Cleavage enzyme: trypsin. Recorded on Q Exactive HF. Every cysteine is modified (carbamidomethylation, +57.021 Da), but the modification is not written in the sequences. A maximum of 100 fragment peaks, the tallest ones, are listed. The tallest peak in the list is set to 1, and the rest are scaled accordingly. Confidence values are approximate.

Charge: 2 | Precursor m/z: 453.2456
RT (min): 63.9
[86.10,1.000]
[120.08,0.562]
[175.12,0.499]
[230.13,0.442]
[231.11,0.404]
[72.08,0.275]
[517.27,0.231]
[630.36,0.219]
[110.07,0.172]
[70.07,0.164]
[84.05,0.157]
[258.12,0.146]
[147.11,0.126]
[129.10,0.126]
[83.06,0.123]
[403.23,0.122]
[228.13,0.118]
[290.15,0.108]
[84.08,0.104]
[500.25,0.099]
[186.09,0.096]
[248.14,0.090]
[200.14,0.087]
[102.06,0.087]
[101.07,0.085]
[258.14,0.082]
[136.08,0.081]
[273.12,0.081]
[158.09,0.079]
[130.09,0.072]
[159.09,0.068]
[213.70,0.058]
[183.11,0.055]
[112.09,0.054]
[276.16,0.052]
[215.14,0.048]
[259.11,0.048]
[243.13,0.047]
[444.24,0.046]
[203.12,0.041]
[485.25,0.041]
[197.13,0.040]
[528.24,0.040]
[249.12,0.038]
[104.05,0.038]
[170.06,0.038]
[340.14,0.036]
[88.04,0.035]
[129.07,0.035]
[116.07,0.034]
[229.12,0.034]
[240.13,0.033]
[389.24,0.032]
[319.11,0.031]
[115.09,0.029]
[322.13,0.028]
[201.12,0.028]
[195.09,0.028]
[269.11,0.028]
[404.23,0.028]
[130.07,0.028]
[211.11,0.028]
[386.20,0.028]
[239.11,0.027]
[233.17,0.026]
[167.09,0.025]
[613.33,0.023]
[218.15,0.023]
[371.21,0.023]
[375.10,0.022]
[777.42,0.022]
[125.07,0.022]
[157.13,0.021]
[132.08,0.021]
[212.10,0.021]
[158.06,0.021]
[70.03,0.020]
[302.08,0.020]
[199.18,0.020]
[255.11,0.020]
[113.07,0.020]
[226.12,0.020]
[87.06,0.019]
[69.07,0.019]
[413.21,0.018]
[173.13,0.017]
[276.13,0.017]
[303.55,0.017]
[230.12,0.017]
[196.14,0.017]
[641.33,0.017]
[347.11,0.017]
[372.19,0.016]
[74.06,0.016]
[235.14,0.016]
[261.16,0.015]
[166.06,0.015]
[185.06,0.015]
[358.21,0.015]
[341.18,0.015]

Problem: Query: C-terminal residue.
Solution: Arginine (R)

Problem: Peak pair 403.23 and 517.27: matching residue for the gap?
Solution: Observed 114.04, residue mass 114.04, matched to asparagine (N).

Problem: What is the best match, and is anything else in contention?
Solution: QFLNIDR (99%)

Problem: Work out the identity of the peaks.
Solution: 84.05 imm(Q-17), 86.10 imm(L/I), 87.06 imm(N), 88.04 imm(D), 101.07 a_1, 112.09 imm(R-17), 120.08 imm(F), 158.09 y_1-17, 175.12 y_1, 200.14 LN-28 internal, 201.12 ID-28 internal, 228.13 LN internal, 229.12 ID internal, 233.17 FL-28 internal, 248.14 a_2, 258.12 b_2-18, 259.11 b_2-17, 261.16 FL internal, 273.12 y_2-17, 276.13 b_2, 290.15 y_2, 371.21 b_3-18, 372.19 b_3-17, 386.20 y_3-17, 403.23 y_3, 444.24 p-18^2, 485.25 b_4-18, 500.25 y_4-17, 517.27 y_4, 613.33 y_5-17, 630.36 y_5, 777.42 y_6

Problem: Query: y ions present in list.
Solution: y1, y2, y3, y4, y5 and y6.

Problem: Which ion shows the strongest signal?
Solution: The ion at m/z 86.10 is imm(L/I), corresponding to the immonium ion of leucine or isoleucine.

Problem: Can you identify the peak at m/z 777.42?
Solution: m/z 777.42 is y_6: the last 6 residues (FLNIDR), charge 1+.